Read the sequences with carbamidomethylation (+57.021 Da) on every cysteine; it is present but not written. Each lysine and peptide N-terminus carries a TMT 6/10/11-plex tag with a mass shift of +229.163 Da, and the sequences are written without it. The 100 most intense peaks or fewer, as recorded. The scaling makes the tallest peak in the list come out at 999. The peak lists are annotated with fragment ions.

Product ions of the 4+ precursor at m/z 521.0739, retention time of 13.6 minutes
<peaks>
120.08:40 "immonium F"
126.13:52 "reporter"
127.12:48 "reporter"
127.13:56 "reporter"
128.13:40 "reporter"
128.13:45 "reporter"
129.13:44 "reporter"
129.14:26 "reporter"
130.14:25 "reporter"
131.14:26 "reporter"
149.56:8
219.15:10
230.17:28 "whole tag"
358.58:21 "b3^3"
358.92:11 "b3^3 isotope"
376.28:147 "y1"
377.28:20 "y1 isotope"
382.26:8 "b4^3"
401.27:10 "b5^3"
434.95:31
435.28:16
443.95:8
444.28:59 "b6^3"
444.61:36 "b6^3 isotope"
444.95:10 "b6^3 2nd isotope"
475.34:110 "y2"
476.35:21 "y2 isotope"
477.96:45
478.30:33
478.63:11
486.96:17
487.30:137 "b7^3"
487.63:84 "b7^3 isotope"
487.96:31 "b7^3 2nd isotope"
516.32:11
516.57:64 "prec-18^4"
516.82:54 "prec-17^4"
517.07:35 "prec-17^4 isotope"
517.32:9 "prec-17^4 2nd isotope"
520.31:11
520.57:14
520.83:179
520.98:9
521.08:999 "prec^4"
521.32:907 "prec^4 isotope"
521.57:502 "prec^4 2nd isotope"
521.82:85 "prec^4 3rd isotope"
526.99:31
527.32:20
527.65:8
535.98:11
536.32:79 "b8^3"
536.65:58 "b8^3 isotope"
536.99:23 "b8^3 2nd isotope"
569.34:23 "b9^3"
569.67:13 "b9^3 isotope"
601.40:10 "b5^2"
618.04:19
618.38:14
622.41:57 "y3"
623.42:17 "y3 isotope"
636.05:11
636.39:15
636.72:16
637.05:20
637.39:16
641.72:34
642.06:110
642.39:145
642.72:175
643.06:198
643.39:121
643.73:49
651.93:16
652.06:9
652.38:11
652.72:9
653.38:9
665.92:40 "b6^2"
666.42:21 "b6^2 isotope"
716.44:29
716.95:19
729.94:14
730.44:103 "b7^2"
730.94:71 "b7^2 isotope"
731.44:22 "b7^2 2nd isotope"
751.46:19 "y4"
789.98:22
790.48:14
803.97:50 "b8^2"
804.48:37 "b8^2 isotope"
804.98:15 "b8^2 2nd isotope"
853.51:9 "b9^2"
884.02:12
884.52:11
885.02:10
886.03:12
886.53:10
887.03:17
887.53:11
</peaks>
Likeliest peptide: KKEAGEEFVK (firm)
Error: -1.9 ppm; Matched intensity: 73%; Backbone bonds with an ion: 7 of 9; Observed mass: 2080.266 Da; Order not fixed by the main ion series: K1-E3

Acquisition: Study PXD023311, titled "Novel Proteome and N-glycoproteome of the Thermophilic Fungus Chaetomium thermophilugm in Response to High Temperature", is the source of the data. The material is from Thermochaetoides thermophila. Sample conditions: strain: CGMCC 3.17990; material: mycelium; medium: CCM medium; time: 3 days growth; temperature: 30, 50 and 55 °C mixed in one TMT set; fraction: 3. The peptides result from digestion with trypsin. The spectra come from Q Exactive Plus, and fragmentation was by HCD.